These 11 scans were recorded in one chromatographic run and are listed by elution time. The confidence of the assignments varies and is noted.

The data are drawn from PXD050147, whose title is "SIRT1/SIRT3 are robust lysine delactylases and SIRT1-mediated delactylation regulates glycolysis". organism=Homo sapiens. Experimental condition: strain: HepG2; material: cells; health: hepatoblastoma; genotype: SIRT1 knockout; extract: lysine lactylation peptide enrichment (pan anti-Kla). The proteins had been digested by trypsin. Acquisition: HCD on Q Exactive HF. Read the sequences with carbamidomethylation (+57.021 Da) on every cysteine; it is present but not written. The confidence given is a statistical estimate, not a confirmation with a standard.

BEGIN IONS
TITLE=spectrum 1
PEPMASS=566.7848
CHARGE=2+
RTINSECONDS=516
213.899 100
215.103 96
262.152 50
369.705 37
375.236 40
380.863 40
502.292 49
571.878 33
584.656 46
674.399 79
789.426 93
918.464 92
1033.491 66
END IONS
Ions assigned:
y2 +K[+72.0211]R	375.236
y5 +EER	789.426
y6 +E	918.464
y7 +D	1033.491
b2 +VD	215.103
ID: VDEEERK[+72.0211]R (highly likely)
Backbone bonds with an ion: 4 of 7 | Source protein: Poly(A)-specific ribonuclease PARN (PARN, O95453) | Neutral mass: 1131.555 Da

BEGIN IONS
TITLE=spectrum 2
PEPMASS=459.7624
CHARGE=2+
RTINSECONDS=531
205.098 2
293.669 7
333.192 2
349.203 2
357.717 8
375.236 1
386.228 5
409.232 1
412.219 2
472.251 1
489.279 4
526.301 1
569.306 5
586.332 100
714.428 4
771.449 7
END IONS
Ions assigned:
y2 +K[+72.0211]R	375.236
y3 +N	489.279
y4 +P	586.332
y4^2	293.669
y5 +K	714.428
y5^2	357.717
y6 +G	771.449
y6^2	386.228
b2 +FG	205.098
b3 +K	333.192
y3-NH3	472.251
y4-NH3	569.306
y5-NH3^2	349.203
int. PNK[+72.0211]	412.219
ID: FGKPNK[+72.0211]R (more likely than not)
Neutral mass: 917.510 Da

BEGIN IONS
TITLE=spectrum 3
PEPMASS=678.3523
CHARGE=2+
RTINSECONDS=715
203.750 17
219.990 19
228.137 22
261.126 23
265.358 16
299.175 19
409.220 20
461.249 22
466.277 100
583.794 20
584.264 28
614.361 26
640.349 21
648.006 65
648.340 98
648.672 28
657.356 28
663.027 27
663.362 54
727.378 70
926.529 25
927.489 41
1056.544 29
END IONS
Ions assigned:
y4	466.277
y6 +SS	640.349
y7 +S	727.378
y8 +K[+72.0211]	927.489
y9 +E	1056.544
b3 +AVQ	299.175
y10-H2O^2	583.794
ID: AVQEK[+72.0211]SSSPPPR with an M+1 precursor (about even)
Neutral mass: 1354.690 Da (M+1 peak)

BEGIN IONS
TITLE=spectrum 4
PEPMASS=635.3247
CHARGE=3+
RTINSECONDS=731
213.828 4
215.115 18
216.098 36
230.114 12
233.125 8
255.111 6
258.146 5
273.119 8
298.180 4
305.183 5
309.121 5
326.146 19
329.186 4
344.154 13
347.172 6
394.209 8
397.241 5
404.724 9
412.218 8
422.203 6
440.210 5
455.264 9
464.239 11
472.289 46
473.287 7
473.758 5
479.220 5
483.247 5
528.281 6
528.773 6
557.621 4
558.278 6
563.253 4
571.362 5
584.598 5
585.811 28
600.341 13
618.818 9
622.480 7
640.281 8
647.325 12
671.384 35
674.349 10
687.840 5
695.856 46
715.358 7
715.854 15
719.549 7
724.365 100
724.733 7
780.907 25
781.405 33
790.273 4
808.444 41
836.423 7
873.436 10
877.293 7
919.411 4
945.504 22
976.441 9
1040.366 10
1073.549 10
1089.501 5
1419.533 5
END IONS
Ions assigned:
y3 +PK[+72.0211]R	472.289
y4 +Q	600.341
y5 +A	671.384
y6 +H	808.444
y6^2	404.724
y7 +H	945.504
y8 +Q	1073.549
y9^2 +Y	618.818
y10^2 +G	647.325
y11^2 +P	695.856
y12^2 +G	724.365
y13^2 +L	780.907
b3 +AGS	216.098
b4 +Q	344.154
y3-NH3	455.264
y8-NH3^2	528.773
y12-NH3^2	715.854
y14-NH3^2	836.423
b4-H2O	326.146
b5-NH3	440.210
int. GSQ-H2O	255.111
int. GSQ	273.119
y13^2 M+1	781.405
ID: AGSQLGPGYQHHAQPK[+72.0211]R (highly likely)
Backbone bonds with an ion: 12 of 16 | Source protein: Kinesin-like protein KIF23 (KIF23, Q02241) | Neutral mass: 1902.952 Da

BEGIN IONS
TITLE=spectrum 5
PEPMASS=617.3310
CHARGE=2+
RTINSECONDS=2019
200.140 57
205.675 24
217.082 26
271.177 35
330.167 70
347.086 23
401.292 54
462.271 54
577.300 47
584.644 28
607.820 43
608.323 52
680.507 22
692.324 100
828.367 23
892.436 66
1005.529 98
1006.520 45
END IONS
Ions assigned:
y4	462.271
y5 +D	577.300
y6 +D	692.324
y7 +K[+72.0211]	892.436
y8 +L	1005.529
a2	200.140
p-NH3^2	608.323
ID: QVLK[+72.0211]DDSLSR with an M+1 precursor (highly likely)
Backbone bonds with an ion: 5 of 9 | Source protein: Inner nuclear membrane protein Man1 (LEMD3, Q9Y2U8) | Neutral mass: 1232.647 Da (M+1 peak)

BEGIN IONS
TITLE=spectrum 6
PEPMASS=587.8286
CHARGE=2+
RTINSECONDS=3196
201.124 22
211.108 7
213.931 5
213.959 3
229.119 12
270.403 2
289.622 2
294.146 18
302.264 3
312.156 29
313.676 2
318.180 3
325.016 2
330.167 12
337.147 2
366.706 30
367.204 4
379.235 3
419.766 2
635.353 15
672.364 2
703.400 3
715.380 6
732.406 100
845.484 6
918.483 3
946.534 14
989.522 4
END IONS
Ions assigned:
y4	635.353
y4^2	318.180
y5 +P	732.406
y5^2	366.706
y6 +I	845.484
y7 +T	946.534
b2 +EV	229.119
b3 +T	330.167
y5-NH3	715.380
b2-H2O	211.108
b3-H2O	312.156
a2	201.124
ID: EVTIPPK[+72.0211]YR (more likely than not)
Neutral mass: 1173.643 Da

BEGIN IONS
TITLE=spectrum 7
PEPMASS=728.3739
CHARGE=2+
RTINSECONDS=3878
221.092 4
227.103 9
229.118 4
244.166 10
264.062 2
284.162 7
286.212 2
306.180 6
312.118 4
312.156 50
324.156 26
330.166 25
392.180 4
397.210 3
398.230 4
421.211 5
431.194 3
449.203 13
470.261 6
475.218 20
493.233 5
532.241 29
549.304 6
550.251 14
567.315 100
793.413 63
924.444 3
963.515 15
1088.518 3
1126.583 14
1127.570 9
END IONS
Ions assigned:
y2 +PK	244.166
y4 +PE	470.261
y5 +P	567.315
y7 +PE	793.413
y7^2	397.210
y9 +GI	963.515
y10 +Y	1126.583
b2 +EK[+72.0211]	330.166
b3 +Y	493.233
b4 +G	550.251
y5-H2O	549.304
b2-H2O	312.156
b3-H2O	475.218
b4-H2O	532.241
int. YG	221.092
int. PE	227.103
int. PEP	324.156
int. K[+72.0211]YG	421.211
ID: EK[+72.0211]YGIPEPPEPK (highly likely)
Backbone bonds with an ion: 7 of 11 | Neutral mass: 1454.733 Da

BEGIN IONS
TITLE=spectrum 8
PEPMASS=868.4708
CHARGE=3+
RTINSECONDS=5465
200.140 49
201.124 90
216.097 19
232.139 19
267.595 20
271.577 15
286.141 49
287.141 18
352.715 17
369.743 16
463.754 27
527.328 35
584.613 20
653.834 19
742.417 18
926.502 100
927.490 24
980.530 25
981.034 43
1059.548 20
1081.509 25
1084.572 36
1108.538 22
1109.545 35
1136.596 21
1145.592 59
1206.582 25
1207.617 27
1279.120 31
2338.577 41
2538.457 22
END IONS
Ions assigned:
y2 +GR	232.139
y5 +PVV	527.328
y7 +QS	742.417
y9 +PS	926.502
y9^2	463.754
y11 +GT	1084.572
y18^2	980.530
y22^2	1145.592
b2 +SL	201.124
int. SQ	216.097
int. LGD	286.141
y18^2 M+1	981.034
ID: SLLGDSAPTLHLNK[+72.0211]GTPSQSPVVGR (less likely)
Neutral mass: 2602.391 Da

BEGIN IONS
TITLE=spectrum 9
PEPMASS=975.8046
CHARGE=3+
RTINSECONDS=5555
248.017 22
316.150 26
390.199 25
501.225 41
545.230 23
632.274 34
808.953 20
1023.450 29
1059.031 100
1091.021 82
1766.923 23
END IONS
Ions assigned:
y20^2	1091.021
b2 +K[+72.0211]D	316.150
b4 +GQ	501.225
b5 +M	632.274
y20-CH4SO^2	1059.031
ID: K[+72.0211]DGQMLPGEDEPLHALVTANTM[+15.9949]ENVK (about even)
Neutral mass: 2924.392 Da

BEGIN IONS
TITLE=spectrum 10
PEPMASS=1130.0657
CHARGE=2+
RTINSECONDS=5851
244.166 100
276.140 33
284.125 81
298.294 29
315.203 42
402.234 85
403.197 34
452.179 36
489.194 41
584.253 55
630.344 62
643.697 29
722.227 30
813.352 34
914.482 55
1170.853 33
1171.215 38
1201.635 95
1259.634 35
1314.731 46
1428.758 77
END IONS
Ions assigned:
y2 +PK	244.166
y3 +A	315.203
y4 +S	402.234
y6 +DI	630.344
y9 +ANV	914.482
y11 +SK[+72.0211]	1201.635
y12 +L	1314.731
y13 +N	1428.758
b5-H2O	452.179
b8-H2O	813.352
int. EGP	284.125
int. PEFD	489.194
ID: GEGPEFDVNLSK[+72.0211]ANVDISAPK (about even)
Neutral mass: 2258.117 Da

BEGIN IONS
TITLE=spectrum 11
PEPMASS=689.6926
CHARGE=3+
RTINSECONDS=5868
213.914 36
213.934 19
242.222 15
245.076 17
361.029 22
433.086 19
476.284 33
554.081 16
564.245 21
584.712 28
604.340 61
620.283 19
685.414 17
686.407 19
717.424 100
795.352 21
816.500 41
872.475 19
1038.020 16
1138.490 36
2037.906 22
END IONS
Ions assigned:
y3 +TK[+72.0211]R	476.284
y4 +Q	604.340
y5 +L	717.424
y6 +V	816.500
b8	795.352
b11 +VDE	1138.490
int. DE	245.076
ID: APPVDDAEVDELVLQTK[+72.0211]R (about even)
Neutral mass: 2066.056 Da